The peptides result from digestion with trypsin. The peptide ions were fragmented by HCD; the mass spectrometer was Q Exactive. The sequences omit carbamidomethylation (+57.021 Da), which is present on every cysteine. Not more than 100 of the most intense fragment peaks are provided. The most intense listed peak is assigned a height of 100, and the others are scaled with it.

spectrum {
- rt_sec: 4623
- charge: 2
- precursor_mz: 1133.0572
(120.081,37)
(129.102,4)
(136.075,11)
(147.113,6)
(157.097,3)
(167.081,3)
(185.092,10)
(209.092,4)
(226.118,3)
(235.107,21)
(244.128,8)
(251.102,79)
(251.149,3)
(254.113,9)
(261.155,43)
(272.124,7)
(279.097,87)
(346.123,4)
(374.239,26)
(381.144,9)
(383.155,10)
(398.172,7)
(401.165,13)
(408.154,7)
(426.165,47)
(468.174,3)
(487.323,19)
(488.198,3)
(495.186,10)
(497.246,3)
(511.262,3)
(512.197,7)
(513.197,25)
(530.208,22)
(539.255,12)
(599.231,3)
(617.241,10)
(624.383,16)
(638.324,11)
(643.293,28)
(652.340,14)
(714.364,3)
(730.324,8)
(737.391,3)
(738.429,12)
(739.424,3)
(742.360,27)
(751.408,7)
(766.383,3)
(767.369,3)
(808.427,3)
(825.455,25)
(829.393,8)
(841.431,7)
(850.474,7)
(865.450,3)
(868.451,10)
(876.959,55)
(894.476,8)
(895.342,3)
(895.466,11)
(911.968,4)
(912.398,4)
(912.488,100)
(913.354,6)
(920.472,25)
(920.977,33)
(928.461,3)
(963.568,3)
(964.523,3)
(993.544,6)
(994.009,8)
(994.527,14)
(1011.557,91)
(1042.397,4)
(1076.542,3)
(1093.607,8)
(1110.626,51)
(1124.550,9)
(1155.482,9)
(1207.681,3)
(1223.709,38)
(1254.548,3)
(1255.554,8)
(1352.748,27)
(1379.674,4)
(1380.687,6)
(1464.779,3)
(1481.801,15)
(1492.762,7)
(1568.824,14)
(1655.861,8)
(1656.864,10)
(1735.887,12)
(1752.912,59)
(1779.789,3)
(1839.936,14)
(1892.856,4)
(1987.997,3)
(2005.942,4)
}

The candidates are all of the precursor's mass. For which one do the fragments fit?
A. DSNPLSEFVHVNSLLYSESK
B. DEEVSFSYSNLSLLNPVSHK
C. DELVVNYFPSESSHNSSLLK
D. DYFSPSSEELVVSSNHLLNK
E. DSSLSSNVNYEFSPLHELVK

The answer is D, DYFSPSSEELVVSSNHLLNK. For the b and y ions, the match counts are 1 for A, 1 for B, 3 for C, 27 for D and 1 for E.

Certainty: firm, 99%
Peak identities: imm(F) (120.081), y1-H2O (129.102), imm(Y) (136.075), y1 (147.113), int. SP-CO (157.097), int. SP-H2O (167.081), int. SP (185.092), int. FS (235.107), y2-NH3 (244.128), a2 (251.102), int. HL (251.149), int. SPS-H2O (254.113), y2 (261.155), int. SPS (272.124), b2 (279.097), int. SEE (346.123), y3 (374.239), a3 (398.172), int. PSSE (401.165), b3-H2O (408.154), b3 (426.165), y4 (487.323), b4-H2O (495.186), b4 (513.197), int. PSSEE (530.208), y5 (624.383), int. PSSEEL (643.293), y6 (738.429), y7-NH3 (808.427), y7 (825.455), y16-NH3++ (868.451), y16++ (876.959), y8-H2O (894.476), b8-H2O (895.342), y8-NH3 (895.466), y17-NH3++ (911.968), y8 (912.488), b8 (913.354), y17++ (920.472), y17++ M+1 (920.977), y9-H2O (993.544), y18++ (994.009), y9-NH3 (994.527), y9 (1011.557), b9 (1042.397), y10-NH3 (1093.607), y10 (1110.626), precursor-NH3++ (1124.550), b10 (1155.482), y11 (1223.709), b11 (1254.548), y12 (1352.748), y13-NH3 (1464.779), y13 (1481.801), y14 (1568.824), y15 (1655.861), y15 M+1 (1656.864), y16-NH3 (1735.887), y16 (1752.912), y17 (1839.936)